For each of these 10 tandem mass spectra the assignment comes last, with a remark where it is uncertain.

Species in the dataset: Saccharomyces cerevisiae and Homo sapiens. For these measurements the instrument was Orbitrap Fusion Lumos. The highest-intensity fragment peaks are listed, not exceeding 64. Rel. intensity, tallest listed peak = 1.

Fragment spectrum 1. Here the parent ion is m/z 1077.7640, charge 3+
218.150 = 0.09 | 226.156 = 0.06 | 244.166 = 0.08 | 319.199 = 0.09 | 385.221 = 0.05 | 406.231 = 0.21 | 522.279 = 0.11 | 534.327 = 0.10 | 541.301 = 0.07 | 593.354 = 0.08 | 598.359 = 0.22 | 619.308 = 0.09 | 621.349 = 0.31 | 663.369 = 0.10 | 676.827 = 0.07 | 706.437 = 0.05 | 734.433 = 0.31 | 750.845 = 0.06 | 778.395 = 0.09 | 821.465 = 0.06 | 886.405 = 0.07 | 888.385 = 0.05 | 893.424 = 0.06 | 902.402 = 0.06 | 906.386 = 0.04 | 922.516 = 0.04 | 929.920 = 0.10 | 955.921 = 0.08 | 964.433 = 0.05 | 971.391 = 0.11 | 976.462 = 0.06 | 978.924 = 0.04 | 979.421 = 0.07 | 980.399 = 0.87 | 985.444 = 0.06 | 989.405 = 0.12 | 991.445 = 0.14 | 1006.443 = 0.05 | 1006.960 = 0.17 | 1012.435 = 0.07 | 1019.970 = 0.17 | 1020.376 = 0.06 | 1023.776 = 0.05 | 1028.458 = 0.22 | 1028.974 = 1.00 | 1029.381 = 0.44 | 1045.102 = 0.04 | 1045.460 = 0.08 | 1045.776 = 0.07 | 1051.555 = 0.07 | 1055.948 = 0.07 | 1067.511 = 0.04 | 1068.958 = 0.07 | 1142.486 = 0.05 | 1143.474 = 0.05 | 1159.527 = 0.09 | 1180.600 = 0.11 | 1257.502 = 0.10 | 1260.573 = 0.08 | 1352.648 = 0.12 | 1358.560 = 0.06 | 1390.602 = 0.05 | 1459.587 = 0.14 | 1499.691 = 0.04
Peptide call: KQQHVISTEEGDM[Oxidation]M[Oxidation]ETNS[Phospho]T[Phospho]DDEKSTAK
Conf.: 90%
Peak identities: 218.150 [y2] | 319.199 [y3] | 385.221 [b3] | 406.231 [y4] | 522.279 [b4] | 534.327 [y5] | 593.354 [a5] | 619.308 [b11^2] | 621.349 [b5] | 663.369 [y6] | 676.827 [b12^2] | 706.437 [a6] | 734.433 [b6] | 778.395 [y7] | 821.465 [b7] | 888.385 [b15^2] | 893.424 [y8] | 922.516 [b8] | 976.462 [y9-H3PO4] | 1045.102 [p-H3PO4^3] | 1051.555 [b9] | 1180.600 [b10] | 1257.502 [y11-H3PO4] | 1352.648 [b12] | 1358.560 [y12-H3PO4] | 1499.691 [b13]

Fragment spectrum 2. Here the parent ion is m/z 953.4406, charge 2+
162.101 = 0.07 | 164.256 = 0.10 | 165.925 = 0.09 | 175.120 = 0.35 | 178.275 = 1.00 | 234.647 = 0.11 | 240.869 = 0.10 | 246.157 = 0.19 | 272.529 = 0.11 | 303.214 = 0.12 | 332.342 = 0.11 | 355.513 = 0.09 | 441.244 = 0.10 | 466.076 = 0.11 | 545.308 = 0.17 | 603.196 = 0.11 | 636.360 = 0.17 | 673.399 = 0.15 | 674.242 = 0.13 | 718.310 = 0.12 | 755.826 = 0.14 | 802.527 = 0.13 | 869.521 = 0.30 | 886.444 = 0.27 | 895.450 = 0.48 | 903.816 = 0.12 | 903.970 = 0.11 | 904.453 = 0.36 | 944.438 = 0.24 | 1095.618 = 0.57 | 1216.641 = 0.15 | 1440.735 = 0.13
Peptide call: not identified

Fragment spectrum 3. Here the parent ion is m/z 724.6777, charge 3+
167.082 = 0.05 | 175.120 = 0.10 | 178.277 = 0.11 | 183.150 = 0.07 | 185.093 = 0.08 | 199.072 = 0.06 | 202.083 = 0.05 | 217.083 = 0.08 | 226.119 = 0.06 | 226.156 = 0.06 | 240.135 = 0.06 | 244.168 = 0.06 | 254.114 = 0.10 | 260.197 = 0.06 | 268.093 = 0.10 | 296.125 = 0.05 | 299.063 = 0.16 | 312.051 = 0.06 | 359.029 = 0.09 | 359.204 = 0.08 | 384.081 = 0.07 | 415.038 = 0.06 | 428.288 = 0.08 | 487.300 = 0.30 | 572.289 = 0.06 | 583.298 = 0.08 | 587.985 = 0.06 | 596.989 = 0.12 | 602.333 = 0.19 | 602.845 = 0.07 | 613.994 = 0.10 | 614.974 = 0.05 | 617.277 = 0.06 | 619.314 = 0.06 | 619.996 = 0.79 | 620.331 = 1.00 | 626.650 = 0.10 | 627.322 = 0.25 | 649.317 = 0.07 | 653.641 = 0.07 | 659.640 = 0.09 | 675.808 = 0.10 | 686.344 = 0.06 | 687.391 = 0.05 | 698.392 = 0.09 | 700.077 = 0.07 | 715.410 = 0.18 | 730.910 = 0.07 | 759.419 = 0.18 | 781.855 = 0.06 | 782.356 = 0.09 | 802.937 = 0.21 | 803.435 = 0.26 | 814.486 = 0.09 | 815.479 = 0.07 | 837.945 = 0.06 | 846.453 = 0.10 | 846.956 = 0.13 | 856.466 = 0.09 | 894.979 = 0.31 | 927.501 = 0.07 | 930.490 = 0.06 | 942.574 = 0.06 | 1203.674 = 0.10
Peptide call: DTS[Phospho]PSSGSAVSSSKVLDKPSR
Conf.: 95%
Peak identities: 175.120 [y1] | 199.072 [b2-H2O] | 217.083 [b2] | 359.204 [y3] | 384.081 [b3] | 428.288 [int SKVL] | 487.300 [y4] | 596.989 [y18^3] | 602.333 [y5] | 686.344 [y20^3] | 687.391 [y13^2] | 698.392 [y6-NH3] | 715.410 [y6] | 730.910 [y14^2] | 759.419 [y15^2] | 802.937 [y16^2] | 803.435 [y16^2+i] | 814.486 [y7] | 815.479 [y7+i] | 837.945 [y17-NH3^2] | 846.453 [y17^2] | 846.956 [y17^2+i] | 894.979 [y18^2] | 942.574 [y8] | 1203.674 [y11]

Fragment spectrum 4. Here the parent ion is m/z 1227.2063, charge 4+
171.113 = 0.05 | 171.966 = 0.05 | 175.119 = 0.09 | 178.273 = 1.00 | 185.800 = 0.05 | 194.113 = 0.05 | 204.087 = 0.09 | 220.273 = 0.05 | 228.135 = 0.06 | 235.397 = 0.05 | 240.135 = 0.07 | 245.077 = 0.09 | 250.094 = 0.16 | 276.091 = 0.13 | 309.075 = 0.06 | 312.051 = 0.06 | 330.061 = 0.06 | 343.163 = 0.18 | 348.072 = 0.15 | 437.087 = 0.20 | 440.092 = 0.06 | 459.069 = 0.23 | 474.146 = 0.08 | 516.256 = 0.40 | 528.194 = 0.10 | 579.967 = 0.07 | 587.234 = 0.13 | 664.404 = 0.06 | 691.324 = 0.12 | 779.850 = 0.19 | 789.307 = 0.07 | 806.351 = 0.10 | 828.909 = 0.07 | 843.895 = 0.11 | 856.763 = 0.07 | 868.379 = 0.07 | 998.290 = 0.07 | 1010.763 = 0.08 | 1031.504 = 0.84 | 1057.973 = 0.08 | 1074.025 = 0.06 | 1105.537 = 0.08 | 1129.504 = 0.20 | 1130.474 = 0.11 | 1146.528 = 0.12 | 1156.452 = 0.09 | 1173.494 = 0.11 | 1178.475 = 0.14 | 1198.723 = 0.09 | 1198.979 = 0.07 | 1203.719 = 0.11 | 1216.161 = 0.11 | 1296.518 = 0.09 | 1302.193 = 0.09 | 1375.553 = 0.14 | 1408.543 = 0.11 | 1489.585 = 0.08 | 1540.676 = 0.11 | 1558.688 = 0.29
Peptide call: no confident match

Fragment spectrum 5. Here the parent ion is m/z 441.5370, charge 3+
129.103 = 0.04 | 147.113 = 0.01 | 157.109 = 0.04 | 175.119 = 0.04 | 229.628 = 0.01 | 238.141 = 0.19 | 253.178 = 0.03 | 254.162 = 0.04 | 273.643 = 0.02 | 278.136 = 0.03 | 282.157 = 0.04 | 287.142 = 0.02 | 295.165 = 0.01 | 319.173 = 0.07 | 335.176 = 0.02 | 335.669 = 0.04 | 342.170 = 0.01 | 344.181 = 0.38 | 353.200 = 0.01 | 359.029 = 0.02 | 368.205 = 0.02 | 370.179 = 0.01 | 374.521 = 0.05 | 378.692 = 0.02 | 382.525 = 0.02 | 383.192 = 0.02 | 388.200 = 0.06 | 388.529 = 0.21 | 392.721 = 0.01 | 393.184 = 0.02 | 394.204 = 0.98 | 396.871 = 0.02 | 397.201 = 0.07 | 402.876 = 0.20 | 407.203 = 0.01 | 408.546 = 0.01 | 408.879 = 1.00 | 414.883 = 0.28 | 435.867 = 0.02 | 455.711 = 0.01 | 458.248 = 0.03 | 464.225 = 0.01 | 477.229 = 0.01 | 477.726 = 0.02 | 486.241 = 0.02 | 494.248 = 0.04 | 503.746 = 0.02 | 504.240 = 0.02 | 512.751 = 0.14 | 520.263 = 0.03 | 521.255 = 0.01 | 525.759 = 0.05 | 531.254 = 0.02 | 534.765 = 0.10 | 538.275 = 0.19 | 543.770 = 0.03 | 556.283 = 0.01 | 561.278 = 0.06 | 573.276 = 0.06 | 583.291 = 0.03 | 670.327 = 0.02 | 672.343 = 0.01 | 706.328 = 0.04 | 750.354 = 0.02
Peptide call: RPNTS[Phospho]PDRGSR
Conf.: 98%
Peak identities: 157.109 [y1-H2O] | 175.119 [y1] | 229.628 [y4-NH3^2] | 238.141 [y4^2] | 254.162 [b2] | 287.142 [y5-NH3^2] | 319.173 [y3] | 335.176 [y6-H2O^2] | 335.669 [y6-NH3^2] | 344.181 [y6^2] | 368.205 [b3] | 378.692 [y7-H3PO4^2] | 408.879 [p-H3PO4^3] | 435.867 [p-NH3^3] | 458.248 [y4-NH3] | 486.241 [y9-H3PO4^2] | 525.759 [b10-H3PO4^2] | 534.765 [y10-H3PO4^2] | 538.275 [b5-H3PO4] | 573.276 [y5-NH3] | 670.327 [y6-NH3] | 750.354 [b7-H3PO4]

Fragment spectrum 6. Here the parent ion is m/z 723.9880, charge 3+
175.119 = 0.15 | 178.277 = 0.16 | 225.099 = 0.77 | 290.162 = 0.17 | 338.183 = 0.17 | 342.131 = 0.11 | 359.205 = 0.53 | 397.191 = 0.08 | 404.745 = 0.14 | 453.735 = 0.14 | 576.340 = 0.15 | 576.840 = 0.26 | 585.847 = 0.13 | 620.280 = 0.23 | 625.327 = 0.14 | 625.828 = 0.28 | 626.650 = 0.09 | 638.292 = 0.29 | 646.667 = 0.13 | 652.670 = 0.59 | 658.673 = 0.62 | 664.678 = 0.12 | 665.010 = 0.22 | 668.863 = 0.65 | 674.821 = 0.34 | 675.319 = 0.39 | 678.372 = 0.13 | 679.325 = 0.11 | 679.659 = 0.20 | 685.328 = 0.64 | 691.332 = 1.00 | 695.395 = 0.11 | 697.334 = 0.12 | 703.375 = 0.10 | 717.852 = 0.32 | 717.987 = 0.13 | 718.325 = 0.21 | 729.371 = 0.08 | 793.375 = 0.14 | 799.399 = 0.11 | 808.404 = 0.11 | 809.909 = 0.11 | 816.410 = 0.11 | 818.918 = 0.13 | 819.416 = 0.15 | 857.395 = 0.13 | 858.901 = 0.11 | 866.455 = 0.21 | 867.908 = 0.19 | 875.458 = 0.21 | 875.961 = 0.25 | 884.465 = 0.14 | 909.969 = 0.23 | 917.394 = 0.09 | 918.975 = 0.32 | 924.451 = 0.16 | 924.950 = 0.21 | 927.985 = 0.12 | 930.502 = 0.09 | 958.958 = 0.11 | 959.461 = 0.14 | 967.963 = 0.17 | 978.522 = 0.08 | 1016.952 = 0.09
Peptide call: unassigned

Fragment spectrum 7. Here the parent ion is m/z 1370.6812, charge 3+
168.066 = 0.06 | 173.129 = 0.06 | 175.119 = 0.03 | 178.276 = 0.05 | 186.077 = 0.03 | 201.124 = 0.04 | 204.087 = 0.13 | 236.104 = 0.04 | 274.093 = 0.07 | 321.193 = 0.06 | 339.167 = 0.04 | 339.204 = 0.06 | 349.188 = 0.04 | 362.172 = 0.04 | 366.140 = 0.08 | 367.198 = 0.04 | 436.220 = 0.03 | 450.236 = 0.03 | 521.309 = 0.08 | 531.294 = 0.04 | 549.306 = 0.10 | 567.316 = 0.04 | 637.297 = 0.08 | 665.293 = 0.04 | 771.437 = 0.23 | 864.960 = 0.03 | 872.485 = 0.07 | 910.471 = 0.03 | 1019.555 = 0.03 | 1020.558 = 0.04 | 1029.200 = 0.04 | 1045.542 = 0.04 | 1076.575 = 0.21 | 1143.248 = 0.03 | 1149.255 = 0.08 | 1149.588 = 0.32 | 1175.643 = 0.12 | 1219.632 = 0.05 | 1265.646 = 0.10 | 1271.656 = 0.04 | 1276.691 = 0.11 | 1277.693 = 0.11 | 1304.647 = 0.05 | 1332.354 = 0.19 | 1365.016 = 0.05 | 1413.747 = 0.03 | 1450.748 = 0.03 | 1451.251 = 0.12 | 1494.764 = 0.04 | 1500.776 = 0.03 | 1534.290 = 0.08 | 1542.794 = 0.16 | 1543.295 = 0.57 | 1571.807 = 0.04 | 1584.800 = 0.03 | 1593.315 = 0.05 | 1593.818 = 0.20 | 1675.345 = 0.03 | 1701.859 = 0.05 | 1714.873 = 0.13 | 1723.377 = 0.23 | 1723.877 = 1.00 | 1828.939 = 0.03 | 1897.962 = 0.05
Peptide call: not identified

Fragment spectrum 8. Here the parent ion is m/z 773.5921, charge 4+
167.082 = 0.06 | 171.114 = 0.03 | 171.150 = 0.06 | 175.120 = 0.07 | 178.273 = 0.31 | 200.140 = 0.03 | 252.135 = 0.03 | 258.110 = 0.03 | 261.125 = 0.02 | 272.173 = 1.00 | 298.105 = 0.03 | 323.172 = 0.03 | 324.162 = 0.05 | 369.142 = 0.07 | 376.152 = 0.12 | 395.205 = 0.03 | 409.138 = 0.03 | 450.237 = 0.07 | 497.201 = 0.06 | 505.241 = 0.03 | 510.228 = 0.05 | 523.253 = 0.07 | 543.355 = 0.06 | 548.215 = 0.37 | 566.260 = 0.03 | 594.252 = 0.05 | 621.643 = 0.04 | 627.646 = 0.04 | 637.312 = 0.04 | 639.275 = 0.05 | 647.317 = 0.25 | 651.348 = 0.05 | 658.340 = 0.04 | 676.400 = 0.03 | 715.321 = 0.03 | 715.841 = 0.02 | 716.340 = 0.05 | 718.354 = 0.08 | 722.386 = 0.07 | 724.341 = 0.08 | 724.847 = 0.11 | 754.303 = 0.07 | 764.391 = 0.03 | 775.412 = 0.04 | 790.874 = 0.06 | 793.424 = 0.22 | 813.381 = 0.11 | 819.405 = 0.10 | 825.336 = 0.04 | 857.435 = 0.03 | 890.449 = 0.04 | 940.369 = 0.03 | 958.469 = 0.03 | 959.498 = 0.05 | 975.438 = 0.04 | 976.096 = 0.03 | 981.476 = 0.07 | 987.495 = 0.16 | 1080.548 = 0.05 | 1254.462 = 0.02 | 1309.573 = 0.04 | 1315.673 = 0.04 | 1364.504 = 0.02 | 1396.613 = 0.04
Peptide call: none found

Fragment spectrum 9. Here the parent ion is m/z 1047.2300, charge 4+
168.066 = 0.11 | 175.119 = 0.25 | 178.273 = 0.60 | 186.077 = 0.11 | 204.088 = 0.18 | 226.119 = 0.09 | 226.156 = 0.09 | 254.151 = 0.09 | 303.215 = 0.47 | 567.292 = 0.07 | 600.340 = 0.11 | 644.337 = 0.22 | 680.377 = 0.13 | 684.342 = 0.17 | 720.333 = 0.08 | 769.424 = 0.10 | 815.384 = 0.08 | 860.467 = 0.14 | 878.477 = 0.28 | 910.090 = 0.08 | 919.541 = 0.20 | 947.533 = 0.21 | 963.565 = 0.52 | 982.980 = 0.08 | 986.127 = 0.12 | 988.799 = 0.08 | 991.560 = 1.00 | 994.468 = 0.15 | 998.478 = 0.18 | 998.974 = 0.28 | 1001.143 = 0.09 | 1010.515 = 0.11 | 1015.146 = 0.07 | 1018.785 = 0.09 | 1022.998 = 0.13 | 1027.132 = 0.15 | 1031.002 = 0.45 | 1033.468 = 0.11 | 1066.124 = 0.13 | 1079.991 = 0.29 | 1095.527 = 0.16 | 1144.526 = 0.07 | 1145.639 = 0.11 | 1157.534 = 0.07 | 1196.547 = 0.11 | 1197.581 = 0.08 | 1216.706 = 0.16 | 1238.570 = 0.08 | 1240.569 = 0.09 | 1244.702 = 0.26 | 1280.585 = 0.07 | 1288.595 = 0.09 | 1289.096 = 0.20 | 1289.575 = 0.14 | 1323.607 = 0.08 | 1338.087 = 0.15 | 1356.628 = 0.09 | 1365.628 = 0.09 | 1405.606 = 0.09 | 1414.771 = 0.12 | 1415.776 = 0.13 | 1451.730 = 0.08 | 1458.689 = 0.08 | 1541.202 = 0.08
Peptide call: unidentified

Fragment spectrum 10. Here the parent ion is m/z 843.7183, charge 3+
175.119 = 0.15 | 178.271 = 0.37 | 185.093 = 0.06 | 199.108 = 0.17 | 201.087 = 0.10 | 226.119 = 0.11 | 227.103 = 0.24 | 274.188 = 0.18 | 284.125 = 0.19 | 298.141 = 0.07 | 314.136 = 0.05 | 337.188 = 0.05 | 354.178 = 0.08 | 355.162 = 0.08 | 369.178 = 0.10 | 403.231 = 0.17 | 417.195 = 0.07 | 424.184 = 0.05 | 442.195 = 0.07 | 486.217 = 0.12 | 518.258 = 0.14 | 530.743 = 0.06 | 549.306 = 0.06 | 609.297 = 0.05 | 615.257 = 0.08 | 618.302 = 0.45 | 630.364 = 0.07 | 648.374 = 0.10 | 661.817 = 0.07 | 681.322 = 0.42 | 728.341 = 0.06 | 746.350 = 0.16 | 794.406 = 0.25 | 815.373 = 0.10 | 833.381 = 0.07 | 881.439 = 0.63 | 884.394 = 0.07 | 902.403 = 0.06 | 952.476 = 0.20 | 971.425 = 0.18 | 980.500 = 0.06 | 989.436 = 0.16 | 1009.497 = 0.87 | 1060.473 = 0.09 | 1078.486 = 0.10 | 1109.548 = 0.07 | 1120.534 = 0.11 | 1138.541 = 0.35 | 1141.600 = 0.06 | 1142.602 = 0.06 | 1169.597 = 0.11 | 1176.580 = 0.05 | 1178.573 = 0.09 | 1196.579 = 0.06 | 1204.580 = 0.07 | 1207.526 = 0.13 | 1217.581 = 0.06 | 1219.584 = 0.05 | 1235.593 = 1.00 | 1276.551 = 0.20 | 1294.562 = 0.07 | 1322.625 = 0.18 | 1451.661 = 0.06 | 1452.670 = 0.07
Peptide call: VPAS[Phospho]PTLSSSAESPEGASLYDEVR
Conf.: 98%
Peak identities: 175.119 [y1] | 185.093 [int SP] | 199.108 [int PT] | 201.087 [int AE] | 227.103 [int PE] | 274.188 [y2] | 284.125 [int PEG] | 314.136 [int ESP] | 337.188 [b4-H3PO4] | 355.162 [int PEGA] | 403.231 [y3] | 442.195 [int PEGAS] | 518.258 [y4] | 609.297 [y11-H2O^2] | 615.257 [b6-H2O] | 618.302 [y11^2] | 648.374 [b7-H3PO4] | 661.817 [y12^2] | 681.322 [y5] | 728.341 [b7-H2O] | 746.350 [b7] | 794.406 [y6] | 815.373 [b8-H2O] | 833.381 [b8] | 881.439 [y7] | 902.403 [b9-H2O] | 952.476 [y8] | 980.500 [b11-H3PO4] | 989.436 [b10-H2O] | 1009.497 [y9] | 1060.473 [b11-H2O] | 1078.486 [b11] | 1109.548 [b12-H3PO4] | 1120.534 [y10-H2O] | 1138.541 [y10] | 1196.579 [b13-H3PO4] | 1207.526 [b12] | 1217.581 [y11-H2O] | 1235.593 [y11] | 1276.551 [b13-H2O] | 1294.562 [b13] | 1322.625 [y12] | 1451.661 [y13] | 1452.670 [y13+i]